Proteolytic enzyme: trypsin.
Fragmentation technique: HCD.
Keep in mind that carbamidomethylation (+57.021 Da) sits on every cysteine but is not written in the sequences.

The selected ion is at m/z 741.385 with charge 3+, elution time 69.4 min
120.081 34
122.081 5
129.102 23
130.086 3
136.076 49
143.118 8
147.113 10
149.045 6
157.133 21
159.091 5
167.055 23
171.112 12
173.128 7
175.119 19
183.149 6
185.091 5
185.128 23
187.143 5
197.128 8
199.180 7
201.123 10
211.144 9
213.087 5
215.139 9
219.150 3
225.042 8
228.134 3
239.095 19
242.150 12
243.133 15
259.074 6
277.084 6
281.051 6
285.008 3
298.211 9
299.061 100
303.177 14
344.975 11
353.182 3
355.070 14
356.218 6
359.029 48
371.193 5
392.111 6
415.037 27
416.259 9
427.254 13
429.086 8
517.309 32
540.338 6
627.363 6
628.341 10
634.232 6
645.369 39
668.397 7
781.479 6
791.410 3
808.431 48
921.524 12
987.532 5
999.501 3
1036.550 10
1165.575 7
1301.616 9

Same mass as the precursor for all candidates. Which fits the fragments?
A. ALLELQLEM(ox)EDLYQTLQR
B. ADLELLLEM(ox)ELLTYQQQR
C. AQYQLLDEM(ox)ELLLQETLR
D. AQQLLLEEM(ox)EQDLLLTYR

Candidate A.

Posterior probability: 0.99
Annotated peaks: [(175.119, "y1"), (303.177, "y2"), (416.259, "y3"), (517.309, "y4"), (645.369, "y5"), (808.431, "y6"), (921.524, "y7"), (1036.550, "y8"), (1165.575, "y9"), (185.128, "b2"), (298.211, "b3"), (427.254, "b4"), (540.338, "b5"), (668.397, "b6"), (781.479, "b7"), (1301.616, "b11"), (627.363, "y5-H2O"), (628.341, "y5-NH3"), (791.410, "y6-NH3"), (157.133, "a2"), (187.143, "internal TL-CO"), (197.128, "internal TL-H2O"), (215.139, "internal TL"), (242.150, "internal LQ"), (243.133, "internal LE"), (259.074, "internal EM(ox)-H2O"), (277.084, "internal EM(ox)"), (353.182, "internal ELQ-H2O"), (356.218, "internal LLE"), (371.193, "internal ELQ"), (392.111, "internal M(ox)ED"), (136.076, "imm Y")]